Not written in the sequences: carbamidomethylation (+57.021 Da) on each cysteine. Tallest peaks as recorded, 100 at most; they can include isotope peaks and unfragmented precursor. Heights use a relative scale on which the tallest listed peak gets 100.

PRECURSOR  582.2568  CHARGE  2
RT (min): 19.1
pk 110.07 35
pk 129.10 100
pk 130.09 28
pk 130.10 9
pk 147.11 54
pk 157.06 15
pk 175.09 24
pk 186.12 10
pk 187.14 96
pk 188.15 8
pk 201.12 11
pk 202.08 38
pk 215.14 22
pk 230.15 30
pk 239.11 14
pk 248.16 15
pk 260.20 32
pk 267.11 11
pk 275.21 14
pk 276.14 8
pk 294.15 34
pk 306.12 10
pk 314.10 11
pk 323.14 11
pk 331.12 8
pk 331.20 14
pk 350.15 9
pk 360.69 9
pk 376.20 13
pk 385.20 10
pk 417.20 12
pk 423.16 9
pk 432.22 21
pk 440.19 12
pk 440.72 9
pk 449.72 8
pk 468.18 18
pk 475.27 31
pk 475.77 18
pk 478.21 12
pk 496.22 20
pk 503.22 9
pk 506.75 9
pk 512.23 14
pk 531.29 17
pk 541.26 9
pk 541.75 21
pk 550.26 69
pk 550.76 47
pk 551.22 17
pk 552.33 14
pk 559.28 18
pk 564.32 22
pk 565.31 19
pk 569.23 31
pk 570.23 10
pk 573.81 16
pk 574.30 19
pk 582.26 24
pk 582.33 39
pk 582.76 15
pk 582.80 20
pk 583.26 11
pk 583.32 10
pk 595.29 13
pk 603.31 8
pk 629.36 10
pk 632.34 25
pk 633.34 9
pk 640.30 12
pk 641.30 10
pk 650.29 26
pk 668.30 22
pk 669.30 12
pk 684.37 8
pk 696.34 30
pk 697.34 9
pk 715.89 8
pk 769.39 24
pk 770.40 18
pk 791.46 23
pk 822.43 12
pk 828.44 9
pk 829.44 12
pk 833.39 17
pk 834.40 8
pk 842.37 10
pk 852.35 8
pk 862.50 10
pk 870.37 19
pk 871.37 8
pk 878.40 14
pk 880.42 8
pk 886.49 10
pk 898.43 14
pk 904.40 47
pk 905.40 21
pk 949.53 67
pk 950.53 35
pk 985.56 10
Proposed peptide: SNEHTVW(ox)M(ox)K (good)
Formula: C49H74N14O17S
Monoisotopic mass: 1162.5077 Da
Precursor mass error: -7.4 ppm
Share of listed intensity explained: 49%
Cleavages seen: 7 of 8
Source protein: DUF3347 domain-containing protein (Fjoh_0189, A5FNI9)
Protein positions: 84-92
Order not fixed by the main ion series: S1-N2
Assignments:
m/z 110.07: H immonium
m/z 129.10: y1-H2O
m/z 130.09: y1-NH3
m/z 130.10: y1-H2O M+1
m/z 147.11: y1
m/z 202.08: b2
m/z 230.15: y2-CH4SO
m/z 276.14: y2-H2O
m/z 294.15: y2
m/z 314.10: b3-NH3
m/z 331.12: b3
m/z 385.20: y6-CH4SO(2+)
m/z 417.20: y6(2+)
m/z 432.22: y3-CH4SO
m/z 440.19: a4
m/z 468.18: b4
m/z 478.21: y3-H2O
m/z 496.22: y3
m/z 531.29: y4-CH4SO
m/z 550.26: prec-CH4SO(2+)
m/z 550.76: prec-CH4SO(2+) M+1
m/z 551.22: b5-H2O
m/z 569.23: b5
m/z 570.23: b5 M+1
m/z 582.26: prec(2+)
m/z 582.76: prec(2+) M+1
m/z 583.26: prec(2+) M+2
m/z 595.29: y4
m/z 632.34: y5-CH4SO
m/z 633.34: y5-CH4SO M+1
m/z 650.29: b6-H2O
m/z 668.30: b6
m/z 669.30: b6 M+1
m/z 696.34: y5
m/z 697.34: y5 M+1
m/z 769.39: y6-CH4SO
m/z 770.40: y6-CH4SO M+1
m/z 833.39: y6
m/z 834.40: y6 M+1
m/z 842.37: a7
m/z 852.35: b7-H2O
m/z 870.37: b7
m/z 871.37: b7 M+1

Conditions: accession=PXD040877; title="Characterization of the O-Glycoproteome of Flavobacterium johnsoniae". Source organism: Flavobacterium johnsoniae UW101. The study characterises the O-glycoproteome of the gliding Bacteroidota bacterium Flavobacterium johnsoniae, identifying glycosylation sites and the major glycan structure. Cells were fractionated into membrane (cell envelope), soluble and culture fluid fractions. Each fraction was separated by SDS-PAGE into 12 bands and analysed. Recorded for this sample: strain: UW101; material: soluble fraction; extract: SDS-PAGE gel bands, trypsin digest. Protease: trypsin. Note that the instrument was Orbitrap Fusion Lumos.